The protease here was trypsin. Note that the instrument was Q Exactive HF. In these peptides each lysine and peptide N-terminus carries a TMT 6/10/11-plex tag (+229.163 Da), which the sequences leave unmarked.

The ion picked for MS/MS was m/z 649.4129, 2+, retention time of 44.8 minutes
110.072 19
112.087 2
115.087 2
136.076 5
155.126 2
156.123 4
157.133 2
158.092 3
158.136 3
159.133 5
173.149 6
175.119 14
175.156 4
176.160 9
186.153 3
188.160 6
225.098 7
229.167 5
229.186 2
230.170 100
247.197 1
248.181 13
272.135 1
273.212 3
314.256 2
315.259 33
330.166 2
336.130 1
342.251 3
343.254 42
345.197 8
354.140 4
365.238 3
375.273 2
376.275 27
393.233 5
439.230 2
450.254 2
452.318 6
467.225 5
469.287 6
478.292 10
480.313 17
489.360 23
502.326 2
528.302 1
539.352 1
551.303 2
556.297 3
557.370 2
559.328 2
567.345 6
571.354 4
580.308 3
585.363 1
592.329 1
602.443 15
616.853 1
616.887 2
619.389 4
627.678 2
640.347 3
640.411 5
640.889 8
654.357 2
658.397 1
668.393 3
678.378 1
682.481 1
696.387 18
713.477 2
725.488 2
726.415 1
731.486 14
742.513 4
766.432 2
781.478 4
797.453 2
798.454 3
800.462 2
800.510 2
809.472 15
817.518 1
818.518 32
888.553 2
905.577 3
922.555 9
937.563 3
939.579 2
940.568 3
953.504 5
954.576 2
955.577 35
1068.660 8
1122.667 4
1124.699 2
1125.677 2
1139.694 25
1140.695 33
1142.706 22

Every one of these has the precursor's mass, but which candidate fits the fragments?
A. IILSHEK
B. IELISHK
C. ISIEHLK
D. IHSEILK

D, peptide IHSEILK. Ion matches (b and y): 5 for A, 5 for B, 7 for C and 13 for D.

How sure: 0.99
Fragment assignments:
  230.170 whole tag
  343.254 b1
  955.577 y6
  315.259 a1
  818.518 y5
  376.275 y1
  489.360 y2
  110.072 imm. H
  696.387 b4
  480.313 b2
  809.472 b5
  602.443 y3
  731.486 y4
  478.292 y6++
  922.555 b6
  225.098 internal-HS
  452.318 a2
  567.345 b3
  469.287 y6-H2O++
  640.411 prec-H2O++
  467.225 internal-HSEI
  354.140 internal-HSE
  781.478 a5
  668.393 a4
  937.563 y6-H2O
  330.166 internal-SEI
  713.477 y4-H2O
  800.510 y5-H2O
  539.352 a3
  678.378 b4-H2O
  336.130 internal-HSE-H2O